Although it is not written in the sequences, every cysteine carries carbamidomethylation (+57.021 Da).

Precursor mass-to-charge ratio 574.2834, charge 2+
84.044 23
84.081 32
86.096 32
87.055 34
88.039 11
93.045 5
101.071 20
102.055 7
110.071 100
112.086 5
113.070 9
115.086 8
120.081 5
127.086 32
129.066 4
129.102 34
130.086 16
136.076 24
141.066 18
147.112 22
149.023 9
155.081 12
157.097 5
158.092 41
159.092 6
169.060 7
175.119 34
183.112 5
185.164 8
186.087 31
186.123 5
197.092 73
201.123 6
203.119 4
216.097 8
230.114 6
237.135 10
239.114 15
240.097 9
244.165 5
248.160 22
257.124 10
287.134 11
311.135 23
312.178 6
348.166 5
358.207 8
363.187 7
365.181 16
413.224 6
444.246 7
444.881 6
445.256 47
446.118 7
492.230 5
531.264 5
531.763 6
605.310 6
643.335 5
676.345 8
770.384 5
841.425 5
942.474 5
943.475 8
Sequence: NAASQALEDTK
P(correct): 99%
PTMs: none | Chemical formula: C46H78N14O20 | Calculated monoisotopic mass: 1146.5517 Da | Precursor mass error: +0.5 ppm | Cleavages seen: 8 of 10 | Measured neutral mass: 1146.552 Da
Marked peaks: 147.11 y1+; 248.16 y2+; 363.19 y3+; 492.23 y4+; 605.31 y5+; 676.35 y6+; 186.09 b2+; 257.12 b3+; 129.10 y1-H2O+; 130.09 y1-NH3+; 169.06 b2-NH3+; 239.11 b3-H2O+; 240.10 b3-NH3+; 87.06 a1+; 158.09 a2+; 230.11 int(AAS); 287.13 int(ASQ); 84.04 E-H2O immonium; 84.08 K-NH3 immonium; 86.10 L/I immonium; 88.04 D immonium; 101.07 Q immonium; 102.06 E immonium

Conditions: Proteolysis was carried out with trypsin. Fragment spectra were generated by HCD and measured on Q Exactive.